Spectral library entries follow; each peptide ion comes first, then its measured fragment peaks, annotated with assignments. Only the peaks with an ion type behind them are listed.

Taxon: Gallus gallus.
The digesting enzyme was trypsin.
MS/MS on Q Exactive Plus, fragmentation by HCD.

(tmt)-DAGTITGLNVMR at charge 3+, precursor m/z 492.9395
(104.053, 3) <immonium M>
(143.118, 11) <int(GL-CO)>
(158.092, 7) <y1-NH3>
(159.076, 7) <int(GT)>
(171.112, 4) <int(GL)>
(175.119, 29) <y1>
(186.123, 5) <int(NV-CO)>
(187.144, 3) <int(TI-CO)>
(197.128, 2) <int(TI-H2O)>
(214.118, 6) <int(NV)>
(215.138, 3) <int(TI)>
(228.134, 6) <int(LN)>
(230.170, 6) <tag ion>
(272.160, 3) <int(GTI)>
(285.155, 10) <int(GLN)>
(289.132, 11) <y2-NH3>
(306.158, 11) <y2>
(345.196, 13) <b1>
(384.222, 3) <int(GLNV)>
(386.205, 4) <int(TGLN)>
(388.239, 4) <a2>
(405.226, 15) <y3>
(416.234, 11) <b2>
(473.255, 33) <b3>
(519.270, 44) <y4>
(546.308, 33) <a4>
(556.292, 43) <b4-H2O>
(574.302, 100) <b4>
(632.353, 18) <y5>
(659.390, 8) <a5>
(669.374, 5) <b5-H2O>
(672.351, 4) <y6-NH3>
(687.386, 18) <b5>
(689.375, 60) <y6>
(773.395, 3) <y7-NH3>
(788.435, 2) <b6>
(790.421, 57) <y7>
(827.445, 3) <b7-H2O>
(845.456, 10) <b7>
Reliability: 99%